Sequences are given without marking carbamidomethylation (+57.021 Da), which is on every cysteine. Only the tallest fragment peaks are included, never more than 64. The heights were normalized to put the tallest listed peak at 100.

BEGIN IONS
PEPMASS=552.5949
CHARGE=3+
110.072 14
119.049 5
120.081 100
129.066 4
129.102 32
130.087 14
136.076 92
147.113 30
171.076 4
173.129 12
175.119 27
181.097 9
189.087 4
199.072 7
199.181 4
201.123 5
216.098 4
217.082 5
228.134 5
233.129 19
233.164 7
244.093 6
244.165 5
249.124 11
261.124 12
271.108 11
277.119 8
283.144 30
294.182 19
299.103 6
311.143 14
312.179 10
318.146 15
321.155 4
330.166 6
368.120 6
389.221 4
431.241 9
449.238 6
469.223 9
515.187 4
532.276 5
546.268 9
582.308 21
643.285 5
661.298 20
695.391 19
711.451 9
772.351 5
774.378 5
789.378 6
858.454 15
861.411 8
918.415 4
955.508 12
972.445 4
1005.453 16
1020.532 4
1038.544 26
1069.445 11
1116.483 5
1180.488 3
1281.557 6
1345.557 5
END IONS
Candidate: YFINEQSLN(+0.98)DHFK 99%
Molecular formula: C76H106N18O24; Precursor error: +0.1 ppm; Intensity explained: 55%; Bonds covered: 8 of 12; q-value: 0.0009
Marked peaks: 147.113 = y1 | 294.182 = y2 | 431.241 = y3 | 546.268 = y4 | 661.298 = y5 | 774.378 = y6 | 861.411 = y7 | 311.143 = b2 | 129.102 = y1-H2O | 130.087 = y1-NH3 | 643.285 = y5-H2O | 972.445 = y8-NH3 | 283.144 = a2 | 173.129 = int. SL-CO | 201.123 = int. SL | 216.098 = int. QS | 228.134 = int. IN | 244.093 = int. NE | 368.120 = int. N(+0.98)DH | 515.187 = int. N(+0.98)DHF | 110.072 = immonium H | 120.081 = immonium F | 136.076 = immonium Y

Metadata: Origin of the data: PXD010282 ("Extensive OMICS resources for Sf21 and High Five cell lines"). Organisms in this study: Spodoptera frugiperda and Trichoplusia ni. Sample details: strain: Sf21; material: cells; extract: tryptic peptides, high pH reversed-phase prefractionated; method: MaxQuant Andromeda peak list, HCD FTMS. Digestion: trypsin. Multiply charged fragments may be listed at their singly charged m/z, since the data were charge-deconvoluted.